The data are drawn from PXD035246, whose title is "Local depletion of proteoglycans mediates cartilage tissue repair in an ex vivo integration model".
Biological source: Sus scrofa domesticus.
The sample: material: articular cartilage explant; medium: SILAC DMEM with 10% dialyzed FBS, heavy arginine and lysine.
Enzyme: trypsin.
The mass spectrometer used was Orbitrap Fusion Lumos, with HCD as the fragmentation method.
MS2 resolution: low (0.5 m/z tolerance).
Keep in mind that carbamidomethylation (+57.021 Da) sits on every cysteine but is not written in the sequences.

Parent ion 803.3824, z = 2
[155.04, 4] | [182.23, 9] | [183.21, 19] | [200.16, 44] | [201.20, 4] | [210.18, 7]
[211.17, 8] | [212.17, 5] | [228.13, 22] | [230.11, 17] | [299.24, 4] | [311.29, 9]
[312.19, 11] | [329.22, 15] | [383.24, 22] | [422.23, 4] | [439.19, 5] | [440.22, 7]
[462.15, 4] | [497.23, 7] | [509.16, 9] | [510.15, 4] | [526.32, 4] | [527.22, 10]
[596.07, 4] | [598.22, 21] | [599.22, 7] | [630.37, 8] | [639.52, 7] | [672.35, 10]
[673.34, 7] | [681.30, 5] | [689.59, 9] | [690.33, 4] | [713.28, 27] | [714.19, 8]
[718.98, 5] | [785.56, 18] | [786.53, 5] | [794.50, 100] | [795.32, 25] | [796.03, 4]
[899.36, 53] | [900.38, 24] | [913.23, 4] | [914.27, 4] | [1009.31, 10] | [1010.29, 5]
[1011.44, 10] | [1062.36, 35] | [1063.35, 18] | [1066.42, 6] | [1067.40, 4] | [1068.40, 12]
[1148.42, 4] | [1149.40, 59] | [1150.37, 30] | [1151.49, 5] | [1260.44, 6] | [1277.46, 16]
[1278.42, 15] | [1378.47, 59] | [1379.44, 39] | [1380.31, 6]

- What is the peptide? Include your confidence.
  QVTQSYWDTNPTR[Label:13C(6)15N(4)]
Estimated confidence: confident, 99%

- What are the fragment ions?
  794.50 precursor-H2O++
1378.47 y11+
1149.40 y9+
899.36 y7+
200.16 a2+
1379.44 y11+ isotope
1062.36 y8+
1150.37 y9+ isotope
713.28 y6+
900.38 y7+ isotope
228.13 b2+
383.24 y3+
598.22 y5+
1063.35 y8+ isotope
1277.46 y10+
329.22 b3+
1278.42 y10+ isotope
312.19 b3-NH3+
527.22 b5-NH3+
311.29 b3-H2O+
714.19 y6+ isotope
211.17 b2-NH3+
599.22 y5+ isotope
497.23 y4+
440.22 b4-NH3+
210.18 b2-H2O+
1260.44 y10-NH3+
439.19 b4-H2O+
690.33 b6-NH3+
526.32 b5-H2O+

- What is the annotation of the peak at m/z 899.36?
  m/z 899.36 = y7+; the last 7 residues (WDTNPTR), charge 1+.